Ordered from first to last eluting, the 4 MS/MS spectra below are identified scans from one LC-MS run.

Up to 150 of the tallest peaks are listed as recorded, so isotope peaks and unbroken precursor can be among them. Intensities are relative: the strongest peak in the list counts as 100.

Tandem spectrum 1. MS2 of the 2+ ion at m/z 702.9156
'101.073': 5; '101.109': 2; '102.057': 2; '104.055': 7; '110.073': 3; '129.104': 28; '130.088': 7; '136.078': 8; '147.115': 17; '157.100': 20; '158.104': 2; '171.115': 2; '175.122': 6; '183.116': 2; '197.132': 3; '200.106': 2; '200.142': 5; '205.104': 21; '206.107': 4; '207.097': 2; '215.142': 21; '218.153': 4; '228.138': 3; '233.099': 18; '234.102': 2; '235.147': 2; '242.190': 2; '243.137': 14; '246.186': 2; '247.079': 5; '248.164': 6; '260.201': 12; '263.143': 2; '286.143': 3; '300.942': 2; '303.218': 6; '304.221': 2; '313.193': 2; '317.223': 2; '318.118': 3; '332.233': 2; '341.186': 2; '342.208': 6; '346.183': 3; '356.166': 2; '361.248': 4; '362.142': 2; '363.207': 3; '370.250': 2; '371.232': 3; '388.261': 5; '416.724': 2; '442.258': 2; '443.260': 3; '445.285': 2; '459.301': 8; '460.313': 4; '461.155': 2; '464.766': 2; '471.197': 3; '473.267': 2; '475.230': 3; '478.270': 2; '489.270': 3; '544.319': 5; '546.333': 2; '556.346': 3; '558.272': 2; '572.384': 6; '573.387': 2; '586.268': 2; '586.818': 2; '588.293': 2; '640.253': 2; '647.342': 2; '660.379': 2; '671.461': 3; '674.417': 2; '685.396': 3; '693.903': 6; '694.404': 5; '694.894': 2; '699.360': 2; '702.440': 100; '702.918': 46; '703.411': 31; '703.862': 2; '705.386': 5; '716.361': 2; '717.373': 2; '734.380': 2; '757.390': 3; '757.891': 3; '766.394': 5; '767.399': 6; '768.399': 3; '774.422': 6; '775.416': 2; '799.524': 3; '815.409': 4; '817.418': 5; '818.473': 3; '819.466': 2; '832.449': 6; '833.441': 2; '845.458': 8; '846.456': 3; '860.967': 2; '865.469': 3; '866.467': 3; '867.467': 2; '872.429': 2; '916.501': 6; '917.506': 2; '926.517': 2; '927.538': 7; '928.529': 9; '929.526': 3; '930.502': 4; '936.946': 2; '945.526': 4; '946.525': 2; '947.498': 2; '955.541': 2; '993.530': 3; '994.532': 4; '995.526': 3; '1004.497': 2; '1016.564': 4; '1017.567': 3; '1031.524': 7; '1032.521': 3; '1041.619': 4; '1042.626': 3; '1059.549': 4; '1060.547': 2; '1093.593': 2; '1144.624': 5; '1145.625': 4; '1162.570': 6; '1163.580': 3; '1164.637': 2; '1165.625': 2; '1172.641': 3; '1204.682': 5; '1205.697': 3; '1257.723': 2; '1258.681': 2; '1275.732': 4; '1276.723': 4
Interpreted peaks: 147.115 = y1 +K; 260.201 = y2 +L; 388.261 = y3 +Q; 459.301 = y4 +A; 572.384 = y5 +L; 1041.619 = y9; 1204.682 = y10 +Y; 1275.732 = y11 +A; 200.142 = b2 +KA; 363.207 = b3 +Y; 832.449 = b7; 416.724 = b7++; 945.526 = b8 +L; 473.267 = b8++; 1016.564 = b9 +A; 1144.624 = b10 +Q; 129.104 = y1-H2O; 130.088 = y1-NH3; 242.190 = y2-H2O; 370.250 = y3-H2O; 371.232 = y3-NH3; 183.116 = b2-NH3; 346.183 = b3-NH3; 815.409 = b7-NH3; 101.109 = a1; 693.903 = precursor-NH3++; 313.193 = int LAQ; 101.073 = imm. Q; 136.078 = imm. Y; 573.387 = y5 M+1; 694.404 = precursor-NH3++ M+1; 946.525 = b8 M+1; 1017.567 = b9 M+1; 1042.626 = y9 M+1; 1145.625 = b10 M+1
Peptide candidates:
* KAYNQQVLAQLK picked at isotope +1, 0.99
Formula: C63H106N18O18 | Bond coverage: 8 of 11

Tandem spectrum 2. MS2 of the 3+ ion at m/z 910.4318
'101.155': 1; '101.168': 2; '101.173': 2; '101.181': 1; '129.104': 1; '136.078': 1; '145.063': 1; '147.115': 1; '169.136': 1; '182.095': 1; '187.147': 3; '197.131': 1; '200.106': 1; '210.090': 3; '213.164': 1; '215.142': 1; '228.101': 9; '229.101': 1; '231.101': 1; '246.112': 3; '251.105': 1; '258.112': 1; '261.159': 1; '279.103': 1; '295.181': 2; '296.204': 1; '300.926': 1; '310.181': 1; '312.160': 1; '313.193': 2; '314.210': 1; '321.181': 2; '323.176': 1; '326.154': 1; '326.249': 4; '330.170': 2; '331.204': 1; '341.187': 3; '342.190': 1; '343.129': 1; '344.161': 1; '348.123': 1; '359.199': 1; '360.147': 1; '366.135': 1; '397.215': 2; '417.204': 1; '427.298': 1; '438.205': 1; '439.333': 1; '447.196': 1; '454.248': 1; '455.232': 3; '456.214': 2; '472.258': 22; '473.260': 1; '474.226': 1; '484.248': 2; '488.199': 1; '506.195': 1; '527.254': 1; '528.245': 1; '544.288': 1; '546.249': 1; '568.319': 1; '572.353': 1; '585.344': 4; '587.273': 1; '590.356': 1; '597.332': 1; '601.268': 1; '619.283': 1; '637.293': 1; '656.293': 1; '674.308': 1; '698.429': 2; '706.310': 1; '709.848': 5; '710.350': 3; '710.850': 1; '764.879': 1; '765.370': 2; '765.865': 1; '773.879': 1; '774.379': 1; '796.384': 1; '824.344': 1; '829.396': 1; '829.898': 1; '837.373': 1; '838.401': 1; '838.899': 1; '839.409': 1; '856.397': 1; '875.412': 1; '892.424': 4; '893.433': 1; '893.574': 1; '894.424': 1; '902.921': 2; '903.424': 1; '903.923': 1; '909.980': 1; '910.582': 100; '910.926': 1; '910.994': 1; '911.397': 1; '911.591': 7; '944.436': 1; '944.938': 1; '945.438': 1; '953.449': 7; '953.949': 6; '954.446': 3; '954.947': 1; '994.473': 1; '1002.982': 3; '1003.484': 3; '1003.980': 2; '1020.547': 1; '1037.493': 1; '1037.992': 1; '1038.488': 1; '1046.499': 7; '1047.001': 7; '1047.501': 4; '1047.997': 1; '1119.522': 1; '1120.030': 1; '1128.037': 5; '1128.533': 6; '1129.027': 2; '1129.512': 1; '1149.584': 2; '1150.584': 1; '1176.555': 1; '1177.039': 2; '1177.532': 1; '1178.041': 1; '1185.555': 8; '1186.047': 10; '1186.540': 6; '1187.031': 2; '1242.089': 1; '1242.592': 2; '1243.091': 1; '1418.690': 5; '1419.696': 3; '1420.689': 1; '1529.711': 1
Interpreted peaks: 147.115 = y1 +K; 310.181 = y2 +Y; 397.215 = y3 +S; 544.288 = y4 +F; 1020.547 = y8; 1149.584 = y9 +E; 1418.690 = y12 +PGD; 709.848 = y12++; 773.879 = y13++ +Q; 838.401 = y14++ +E; 902.921 = y15++ +E; 953.449 = y16++ +T; 1002.982 = y17++ +V; 1046.499 = y18++ +S; 1128.037 = y19++ +Y; 1185.555 = y20++ +D; 1242.089 = y21++ +I; 145.063 = b2 +GS; 246.112 = b3 +T; 359.199 = b4 +I; 474.226 = b5 +D; 637.293 = b6 +Y; 129.104 = y1-H2O; 527.254 = y4-NH3; 875.412 = y7-NH3; 1529.711 = y13-NH3; 764.879 = y13-H2O++; 765.370 = y13-NH3++; 829.396 = y14-H2O++; 944.436 = y16-H2O++; 994.473 = y17-NH3++; 1037.493 = y18-H2O++; 1119.522 = y19-NH3++; 1177.039 = y20-NH3++; 228.101 = b3-H2O; 341.187 = b4-H2O; 456.214 = b5-H2O; 619.283 = b6-H2O; 706.310 = b7-H2O; 331.204 = a4; 187.147 = int TI-CO; 197.131 = int TI-H2O; 215.142 = int TI; 231.101 = int TE; 251.105 = int YS; 258.112 = int EQ; 279.103 = int DY; 312.160 = int TID-H2O; 330.170 = int TID; 348.123 = int DYS-H2O; 360.147 = int TEE; 366.135 = int DYS; 417.204 = int STID; 136.078 = imm. Y; 342.190 = b4-H2O M+1; 710.350 = y12++ M+1; 710.850 = y12++ M+2; 765.865 = y13-NH3++ M+1; 774.379 = y13++ M+1; 829.898 = y14-H2O++ M+1; 838.899 = y14++ M+1; 839.409 = y14++ M+2; 903.424 = y15++ M+1; 903.923 = y15++ M+2; 944.938 = y16-H2O++ M+1; 945.438 = y16-H2O++ M+2; 953.949 = y16++ M+1; 954.446 = y16++ M+2; 954.947 = y16++ M+3; 1003.484 = y17++ M+1; 1003.980 = y17++ M+2; 1037.992 = y18-H2O++ M+1; 1038.488 = y18-H2O++ M+2; 1047.001 = y18++ M+1; 1047.501 = y18++ M+2; 1047.997 = y18++ M+3; 1120.030 = y19-NH3++ M+1; 1128.533 = y19++ M+1; 1129.027 = y19++ M+2; 1150.584 = y9 M+1; 1177.532 = y20-NH3++ M+1; 1178.041 = y20-NH3++ M+2; 1186.047 = y20++ M+1; 1186.540 = y20++ M+2; 1187.031 = y20++ M+3; 1242.592 = y21++ M+1; 1243.091 = y21++ M+2; 1419.696 = y12 M+1; 1420.689 = y12 M+2
Peptide candidates:
* GSTIDYSVTEEQPGDEKPNHFSYK picked at isotope +1, 0.99
Formula: C119H174N30O44 | Bond coverage: 17 of 23

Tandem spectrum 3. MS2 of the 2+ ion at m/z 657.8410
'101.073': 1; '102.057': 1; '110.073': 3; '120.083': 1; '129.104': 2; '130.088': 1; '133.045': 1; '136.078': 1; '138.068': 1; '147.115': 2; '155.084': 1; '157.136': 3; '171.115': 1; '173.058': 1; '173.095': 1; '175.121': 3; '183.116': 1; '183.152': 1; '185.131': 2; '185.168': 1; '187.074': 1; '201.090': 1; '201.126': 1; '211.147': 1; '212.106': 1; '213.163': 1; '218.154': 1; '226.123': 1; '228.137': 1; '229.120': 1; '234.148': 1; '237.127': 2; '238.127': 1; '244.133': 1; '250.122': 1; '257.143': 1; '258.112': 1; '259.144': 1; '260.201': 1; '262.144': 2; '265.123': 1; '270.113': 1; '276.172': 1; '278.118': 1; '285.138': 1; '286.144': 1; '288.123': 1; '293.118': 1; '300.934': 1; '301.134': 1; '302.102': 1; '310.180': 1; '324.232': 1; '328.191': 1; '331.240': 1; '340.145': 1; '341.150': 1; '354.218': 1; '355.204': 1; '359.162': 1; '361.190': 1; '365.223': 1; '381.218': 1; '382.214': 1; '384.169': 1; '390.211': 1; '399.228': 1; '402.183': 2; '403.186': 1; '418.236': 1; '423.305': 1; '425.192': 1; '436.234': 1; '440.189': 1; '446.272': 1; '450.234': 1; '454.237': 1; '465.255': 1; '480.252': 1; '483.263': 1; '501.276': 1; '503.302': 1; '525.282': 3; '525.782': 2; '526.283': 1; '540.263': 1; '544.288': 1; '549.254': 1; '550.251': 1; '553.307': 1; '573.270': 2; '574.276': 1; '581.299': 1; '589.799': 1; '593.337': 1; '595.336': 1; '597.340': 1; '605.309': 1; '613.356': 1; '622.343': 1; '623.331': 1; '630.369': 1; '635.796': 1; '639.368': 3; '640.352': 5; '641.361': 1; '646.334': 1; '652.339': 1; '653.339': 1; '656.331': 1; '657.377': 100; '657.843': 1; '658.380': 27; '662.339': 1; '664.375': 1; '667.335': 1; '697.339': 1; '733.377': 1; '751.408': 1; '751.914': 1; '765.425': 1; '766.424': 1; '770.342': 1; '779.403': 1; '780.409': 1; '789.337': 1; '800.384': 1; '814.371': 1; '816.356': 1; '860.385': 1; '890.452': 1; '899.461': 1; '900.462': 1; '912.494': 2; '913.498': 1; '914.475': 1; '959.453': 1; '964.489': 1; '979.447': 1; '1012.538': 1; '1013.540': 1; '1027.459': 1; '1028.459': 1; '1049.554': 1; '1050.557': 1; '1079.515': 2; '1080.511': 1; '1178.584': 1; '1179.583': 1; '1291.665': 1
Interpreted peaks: 147.115 = y1 +K; 262.144 = y2 +D; 418.236 = y4 +GV; 581.299 = y5 +Y; 652.339 = y6 +A; 765.425 = y7 +I; 912.494 = y8 +F; 1049.554 = y9 +H; 525.282 = y9++; 265.123 = b2 +TY; 402.183 = b3 +H; 549.254 = b4 +F; 662.339 = b5 +I; 733.377 = b6 +A; 129.104 = y1-H2O; 130.088 = y1-NH3; 244.133 = y2-H2O; 384.169 = b3-H2O; 237.127 = a2; 110.073 = imm. H; 120.083 = imm. F; 136.078 = imm. Y; 238.127 = a2 M+1; 403.186 = b3 M+1; 525.782 = y9++ M+1; 526.283 = y9++ M+2; 653.339 = y6 M+1; 766.424 = y7 M+1; 913.498 = y8 M+1; 1050.557 = y9 M+1
Peptide candidates:
* TYHFIAYGVDK picked at isotope +1, 0.99
Formula: C63H88N14O17 | Bond coverage: 8 of 10

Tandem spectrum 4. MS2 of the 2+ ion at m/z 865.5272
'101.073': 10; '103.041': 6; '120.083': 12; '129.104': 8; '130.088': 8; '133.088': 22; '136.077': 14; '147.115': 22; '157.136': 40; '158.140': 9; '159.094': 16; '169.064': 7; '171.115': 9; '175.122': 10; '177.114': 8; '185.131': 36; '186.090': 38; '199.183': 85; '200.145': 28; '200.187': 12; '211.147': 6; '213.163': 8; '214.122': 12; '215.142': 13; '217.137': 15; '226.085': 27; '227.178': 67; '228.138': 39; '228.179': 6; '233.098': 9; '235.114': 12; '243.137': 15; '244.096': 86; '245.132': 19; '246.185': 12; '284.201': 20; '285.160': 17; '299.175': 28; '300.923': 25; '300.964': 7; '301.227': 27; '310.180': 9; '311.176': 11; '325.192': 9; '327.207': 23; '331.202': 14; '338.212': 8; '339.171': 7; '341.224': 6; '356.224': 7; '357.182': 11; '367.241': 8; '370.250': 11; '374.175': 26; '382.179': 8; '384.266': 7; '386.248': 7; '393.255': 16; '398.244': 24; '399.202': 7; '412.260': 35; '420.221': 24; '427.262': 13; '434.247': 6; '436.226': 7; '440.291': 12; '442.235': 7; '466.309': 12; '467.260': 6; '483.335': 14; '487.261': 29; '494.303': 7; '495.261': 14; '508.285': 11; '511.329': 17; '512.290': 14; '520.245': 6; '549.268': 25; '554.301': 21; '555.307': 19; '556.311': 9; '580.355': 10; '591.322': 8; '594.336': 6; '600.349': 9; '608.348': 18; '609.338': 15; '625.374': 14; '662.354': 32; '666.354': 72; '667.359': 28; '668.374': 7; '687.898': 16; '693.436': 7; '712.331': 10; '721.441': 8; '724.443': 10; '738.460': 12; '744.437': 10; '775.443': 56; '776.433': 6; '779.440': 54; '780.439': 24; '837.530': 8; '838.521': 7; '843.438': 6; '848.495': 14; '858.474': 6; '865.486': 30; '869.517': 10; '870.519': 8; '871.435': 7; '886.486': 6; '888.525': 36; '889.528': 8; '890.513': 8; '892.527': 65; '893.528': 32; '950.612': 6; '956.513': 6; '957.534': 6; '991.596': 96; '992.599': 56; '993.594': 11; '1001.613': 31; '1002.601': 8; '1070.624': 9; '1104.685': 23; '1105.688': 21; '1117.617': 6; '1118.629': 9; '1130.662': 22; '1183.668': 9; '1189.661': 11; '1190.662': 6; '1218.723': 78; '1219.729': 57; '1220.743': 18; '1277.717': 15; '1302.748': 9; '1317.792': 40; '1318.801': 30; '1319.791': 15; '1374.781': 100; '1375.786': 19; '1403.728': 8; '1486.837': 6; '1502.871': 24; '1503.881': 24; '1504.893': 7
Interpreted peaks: 147.115 = y1 +K; 246.185 = y2 +V; 393.255 = y3 +F; 508.285 = y4 +D; 609.338 = y5 +T; 666.354 = y6 +G; 779.440 = y7 +L; 892.527 = y8 +L; 991.596 = y9 +V; 1104.685 = y10 +I; 1218.723 = y11 +N; 1317.792 = y12 +V; 1502.871 = y14 +GQ; 227.178 = b2 +LL; 284.201 = b3 +G; 412.260 = b4 +Q; 511.329 = b5 +V; 625.374 = b6 +N; 738.460 = b7 +I; 837.530 = b8 +V; 950.612 = b9 +L; 129.104 = y1-H2O; 130.088 = y1-NH3; 591.322 = y5-H2O; 494.303 = b5-NH3; 608.348 = b6-NH3; 721.441 = b7-NH3; 199.183 = a2; 384.266 = a4; 483.335 = a5; 285.160 = int GQV; 299.175 = int LGQ; 327.207 = int VNI; 398.244 = int LGQV; 399.202 = int GQVN; 440.291 = int NIVL; 101.073 = imm. Q; 120.083 = imm. F; 200.187 = a2 M+1; 228.179 = b2 M+1; 667.359 = y6 M+1; 780.439 = y7 M+1; 893.528 = y8 M+1; 992.599 = y9 M+1; 993.594 = y9 M+2; 1105.688 = y10 M+1; 1219.729 = y11 M+1; 1220.743 = y11 M+2; 1318.801 = y12 M+1; 1503.881 = y14 M+1; 1504.893 = y14 M+2
Peptide candidates:
* LLGQVNIVLLGTDFVK picked at isotope +1, 0.99
Formula: C81H137N19O22 | Bond coverage: 14 of 15

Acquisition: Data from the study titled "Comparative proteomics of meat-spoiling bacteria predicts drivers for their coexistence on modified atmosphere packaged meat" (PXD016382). Experimental condition: material: bacterial cells; medium: meat simulation medium; time: exponential growth phase. The protease here was trypsin. Measured on Q Exactive HF-X (HCD).